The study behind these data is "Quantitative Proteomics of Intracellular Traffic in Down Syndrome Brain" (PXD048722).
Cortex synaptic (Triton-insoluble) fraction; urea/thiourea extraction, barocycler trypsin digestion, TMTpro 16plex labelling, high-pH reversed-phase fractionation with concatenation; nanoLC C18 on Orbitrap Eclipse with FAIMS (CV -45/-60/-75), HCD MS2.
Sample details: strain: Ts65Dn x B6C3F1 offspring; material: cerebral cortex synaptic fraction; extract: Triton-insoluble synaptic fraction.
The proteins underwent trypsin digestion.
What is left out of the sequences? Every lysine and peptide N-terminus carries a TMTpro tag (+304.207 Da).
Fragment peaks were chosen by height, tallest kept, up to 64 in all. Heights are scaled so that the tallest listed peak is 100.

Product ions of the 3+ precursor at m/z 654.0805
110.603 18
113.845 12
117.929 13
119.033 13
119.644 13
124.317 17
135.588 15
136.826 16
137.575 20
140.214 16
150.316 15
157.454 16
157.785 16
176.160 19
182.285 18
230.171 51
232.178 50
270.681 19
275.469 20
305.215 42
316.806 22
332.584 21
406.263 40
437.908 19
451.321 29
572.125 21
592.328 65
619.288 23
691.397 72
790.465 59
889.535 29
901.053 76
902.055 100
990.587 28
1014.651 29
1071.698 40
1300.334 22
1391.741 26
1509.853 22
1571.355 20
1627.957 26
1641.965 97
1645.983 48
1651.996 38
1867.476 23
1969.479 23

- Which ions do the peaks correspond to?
  691.40 -> b4+, 592.33 -> b3+, 790.47 -> b5+, 305.22 -> cleaved tag, 1071.70 -> y4+, 406.26 -> b1+, 889.54 -> b6+, 451.32 -> y1+, 990.59 -> b7+

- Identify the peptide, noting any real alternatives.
  TGEVVVTSKK (prob. 99%)

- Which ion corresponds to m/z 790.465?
  The identity of the m/z 790.465 peak is b5+: the first 5 residues (TGEVV), charge 1+.

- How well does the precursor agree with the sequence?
  The m/z should be 654.0801 in theory, so the error is +0.5 ppm.

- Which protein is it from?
  SRC kinase signaling inhibitor 1 (Srcin1, Q9QWI6), residues 1091 to 1100.

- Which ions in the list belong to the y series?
  y1 and y4.